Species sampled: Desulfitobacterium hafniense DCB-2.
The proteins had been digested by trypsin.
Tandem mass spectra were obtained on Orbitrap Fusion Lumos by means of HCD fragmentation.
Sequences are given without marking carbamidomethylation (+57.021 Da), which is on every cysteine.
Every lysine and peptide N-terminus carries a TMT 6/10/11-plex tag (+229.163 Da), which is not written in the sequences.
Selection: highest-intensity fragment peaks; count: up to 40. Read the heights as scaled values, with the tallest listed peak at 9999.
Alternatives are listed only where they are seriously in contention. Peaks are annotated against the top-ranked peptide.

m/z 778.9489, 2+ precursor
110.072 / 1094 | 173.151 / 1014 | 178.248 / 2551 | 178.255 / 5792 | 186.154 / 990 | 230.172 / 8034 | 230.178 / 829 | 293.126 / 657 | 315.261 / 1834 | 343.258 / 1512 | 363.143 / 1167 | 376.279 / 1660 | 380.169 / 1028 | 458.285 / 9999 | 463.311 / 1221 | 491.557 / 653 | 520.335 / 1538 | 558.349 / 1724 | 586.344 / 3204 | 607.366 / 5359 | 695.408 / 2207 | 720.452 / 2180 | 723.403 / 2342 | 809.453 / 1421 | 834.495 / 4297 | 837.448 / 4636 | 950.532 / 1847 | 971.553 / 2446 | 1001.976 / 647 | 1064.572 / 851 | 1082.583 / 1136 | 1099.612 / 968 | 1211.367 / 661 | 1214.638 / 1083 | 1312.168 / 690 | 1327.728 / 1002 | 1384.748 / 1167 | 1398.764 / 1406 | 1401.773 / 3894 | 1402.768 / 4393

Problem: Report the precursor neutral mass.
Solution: M = (m/z − 1.00728) × 2 = 1555.883 Da.

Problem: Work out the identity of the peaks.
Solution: 376.279 = y1; 463.311 = y2; 520.335 = y3; 607.366 = y4; 720.452 = y5; 834.495 = y6; 971.553 = y7; 1099.612 = y8; 1214.638 = y9; 343.258 = b1; 458.285 = b2; 586.344 = b3; 723.403 = b4; 837.448 = b5; 950.532 = b6; 1082.583 = y8-17; 315.261 = a1; 558.349 = a3; 695.408 = a4; 809.453 = a5; 380.169 = internal QHN; 110.072 = imm. H; 230.172 = whole tag

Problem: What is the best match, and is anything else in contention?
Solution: LDQHNISGSK
Estimated probability: 99%